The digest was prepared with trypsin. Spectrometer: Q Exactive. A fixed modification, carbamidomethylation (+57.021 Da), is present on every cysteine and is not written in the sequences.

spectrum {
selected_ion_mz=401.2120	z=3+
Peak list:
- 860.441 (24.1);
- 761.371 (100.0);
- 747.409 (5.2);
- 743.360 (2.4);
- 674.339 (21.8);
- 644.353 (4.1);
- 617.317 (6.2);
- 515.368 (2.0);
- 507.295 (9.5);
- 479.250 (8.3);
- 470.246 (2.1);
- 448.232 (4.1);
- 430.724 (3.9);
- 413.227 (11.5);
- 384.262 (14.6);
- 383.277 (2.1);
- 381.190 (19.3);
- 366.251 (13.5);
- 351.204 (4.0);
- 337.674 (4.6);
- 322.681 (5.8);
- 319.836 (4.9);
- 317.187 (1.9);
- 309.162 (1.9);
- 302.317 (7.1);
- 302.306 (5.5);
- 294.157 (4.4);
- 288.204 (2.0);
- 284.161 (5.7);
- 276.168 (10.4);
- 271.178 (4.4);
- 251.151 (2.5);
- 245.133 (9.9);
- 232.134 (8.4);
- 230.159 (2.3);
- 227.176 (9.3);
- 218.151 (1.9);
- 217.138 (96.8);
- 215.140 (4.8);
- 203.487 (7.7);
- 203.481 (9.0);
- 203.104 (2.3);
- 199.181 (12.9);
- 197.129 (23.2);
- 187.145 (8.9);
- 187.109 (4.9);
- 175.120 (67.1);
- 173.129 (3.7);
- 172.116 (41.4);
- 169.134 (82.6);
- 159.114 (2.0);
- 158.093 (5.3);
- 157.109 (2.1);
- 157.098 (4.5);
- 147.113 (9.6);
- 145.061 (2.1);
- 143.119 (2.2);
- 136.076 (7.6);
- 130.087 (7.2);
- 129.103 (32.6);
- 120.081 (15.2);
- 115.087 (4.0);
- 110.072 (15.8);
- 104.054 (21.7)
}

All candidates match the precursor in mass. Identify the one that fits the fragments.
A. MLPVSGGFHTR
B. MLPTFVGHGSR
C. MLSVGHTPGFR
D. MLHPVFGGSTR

Option: A; peptide: MLPVSGGFHTR.

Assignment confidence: 99%
Annotated peaks: 104.054 (M immonium), 110.072 (H immonium), 120.081 (F immonium), 145.061 (int SG), 157.109 (y_1-H2O), 158.093 (y_1-NH3), 159.114 (int VS-CO), 169.134 (int PV-CO), 175.120 (y_1), 187.109 (int VS), 197.129 (int PV), 217.138 (a_2), 245.133 (b_2), 276.168 (y_2), 284.161 (int PVS), 309.162 (y_5 2+), 319.836 (y_9 3+), 337.674 (y_6 2+), 381.190 (y_7 2+), 413.227 (y_3), 430.724 (y_8 2+), 470.246 (y_9-H2O 2+), 479.250 (y_9 2+), 617.317 (y_5), 674.339 (y_6), 743.360 (y_7-H2O), 761.371 (y_7), 860.441 (y_8)